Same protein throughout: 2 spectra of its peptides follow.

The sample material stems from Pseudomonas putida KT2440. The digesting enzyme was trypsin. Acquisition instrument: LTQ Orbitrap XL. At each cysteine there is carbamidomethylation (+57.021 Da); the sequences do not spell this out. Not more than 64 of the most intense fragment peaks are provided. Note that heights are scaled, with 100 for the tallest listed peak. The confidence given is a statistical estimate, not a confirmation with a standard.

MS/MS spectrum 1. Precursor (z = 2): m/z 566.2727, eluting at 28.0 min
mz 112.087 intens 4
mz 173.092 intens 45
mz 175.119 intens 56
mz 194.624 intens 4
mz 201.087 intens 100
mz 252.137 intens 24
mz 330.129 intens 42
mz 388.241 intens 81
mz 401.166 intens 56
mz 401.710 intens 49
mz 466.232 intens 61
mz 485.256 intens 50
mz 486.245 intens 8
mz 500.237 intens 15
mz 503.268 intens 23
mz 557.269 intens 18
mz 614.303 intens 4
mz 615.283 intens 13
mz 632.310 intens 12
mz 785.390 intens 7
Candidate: EAEAVTAGNNR (confidence 95%)
Identified fragments:
mz 112.087 intens 4 imm R-NH3
mz 173.092 intens 45 a2
mz 175.119 intens 56 y1
mz 194.624 intens 4 n/a
mz 201.087 intens 100 b2
mz 252.137 intens 24 n/a
mz 330.129 intens 42 b3
mz 388.241 intens 81 n/a
mz 401.166 intens 56 b4
mz 401.710 intens 49 y8++
mz 466.232 intens 61 y9++
mz 485.256 intens 50 n/a
mz 486.245 intens 8 n/a
mz 500.237 intens 15 b5
mz 503.268 intens 23 n/a
mz 557.269 intens 18 prec-H2O++
mz 614.303 intens 4 y6-H2O
mz 615.283 intens 13 y6-NH3
mz 632.310 intens 12 y6
mz 785.390 intens 7 y8-NH3

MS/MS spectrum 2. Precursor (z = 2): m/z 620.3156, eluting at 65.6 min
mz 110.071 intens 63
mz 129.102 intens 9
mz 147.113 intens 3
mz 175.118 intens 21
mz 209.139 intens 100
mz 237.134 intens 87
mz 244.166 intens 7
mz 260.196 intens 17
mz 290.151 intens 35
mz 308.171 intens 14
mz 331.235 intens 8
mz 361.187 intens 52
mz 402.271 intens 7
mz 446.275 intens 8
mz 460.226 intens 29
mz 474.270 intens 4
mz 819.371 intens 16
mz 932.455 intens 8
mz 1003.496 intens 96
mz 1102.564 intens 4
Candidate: HVAIIMDGNNR (confidence 99%)
Identified fragments:
mz 110.071 intens 63 imm H
mz 129.102 intens 9 n/a
mz 147.113 intens 3 n/a
mz 175.118 intens 21 y1
mz 209.139 intens 100 a2
mz 237.134 intens 87 b2
mz 244.166 intens 7 n/a
mz 260.196 intens 17 n/a
mz 290.151 intens 35 n/a
mz 308.171 intens 14 b3
mz 331.235 intens 8 n/a
mz 361.187 intens 52 n/a
mz 402.271 intens 7 n/a
mz 446.275 intens 8 n/a
mz 460.226 intens 29 y4
mz 474.270 intens 4 n/a
mz 819.371 intens 16 y7
mz 932.455 intens 8 y8
mz 1003.496 intens 96 y9
mz 1102.564 intens 4 y10

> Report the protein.
Ditrans,polycis-undecaprenyl-diphosphate synthase ((2E,6E)-farnesyl-diphosphate specific) (uppS, Q88MH6).

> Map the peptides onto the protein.
HVAIIMDGNNR (15-25), EAEAVTAGNNR (121-131).

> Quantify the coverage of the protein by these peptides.
Together they cover 22 out of 251 residues (9%).